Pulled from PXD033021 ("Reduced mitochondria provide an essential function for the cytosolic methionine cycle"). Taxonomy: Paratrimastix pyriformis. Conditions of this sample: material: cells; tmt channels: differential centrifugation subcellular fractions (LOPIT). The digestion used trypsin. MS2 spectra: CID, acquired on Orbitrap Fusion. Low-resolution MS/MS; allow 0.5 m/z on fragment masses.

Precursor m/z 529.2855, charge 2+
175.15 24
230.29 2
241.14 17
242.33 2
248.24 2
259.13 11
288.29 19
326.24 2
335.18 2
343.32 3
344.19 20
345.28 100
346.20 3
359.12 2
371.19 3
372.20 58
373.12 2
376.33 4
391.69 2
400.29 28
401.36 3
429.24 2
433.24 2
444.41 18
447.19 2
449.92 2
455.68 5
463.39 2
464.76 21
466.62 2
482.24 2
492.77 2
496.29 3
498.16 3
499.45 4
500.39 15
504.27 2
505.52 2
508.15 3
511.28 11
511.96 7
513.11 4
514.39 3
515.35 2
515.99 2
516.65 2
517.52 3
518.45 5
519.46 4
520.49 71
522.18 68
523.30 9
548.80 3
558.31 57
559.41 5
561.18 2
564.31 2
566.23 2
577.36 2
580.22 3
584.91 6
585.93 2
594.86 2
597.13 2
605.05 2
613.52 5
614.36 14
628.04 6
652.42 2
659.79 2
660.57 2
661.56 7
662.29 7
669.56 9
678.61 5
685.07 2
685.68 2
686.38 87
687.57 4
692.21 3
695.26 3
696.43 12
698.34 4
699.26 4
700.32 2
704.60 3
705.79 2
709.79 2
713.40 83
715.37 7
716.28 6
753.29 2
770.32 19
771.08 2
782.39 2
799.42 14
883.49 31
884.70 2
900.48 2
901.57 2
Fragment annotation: 175.15 y1 | 241.14 b2-H2O | 259.13 b2 | 288.29 y2 | 344.19 a3 | 345.28 y3 | 372.20 b3 | 373.12 b3 M+1 | 400.29 y7++ | 444.41 y4 | 464.76 y8++ | 500.39 b4 | 520.49 parent-H2O++ | 558.31 y5 | 559.41 y5 M+1 | 614.36 b5 | 686.38 y6 | 687.57 y6 M+1 | 696.43 b6-NH3 | 713.40 b6 | 770.32 b7 | 799.42 y7 | 883.49 b8
Interpretation: (+42.01)-SEIQNVGIR 99%
PTMs: acetylation on the N-terminus | Calculated monoisotopic mass: 1056.5564 Da | Precursor mass error: +0.1 ppm | Share of listed intensity explained: 70% | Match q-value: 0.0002 | Protein match: Hydroxymethylglutaryl-CoA synthase (PAPYR_616, A0ABQ8UVY4)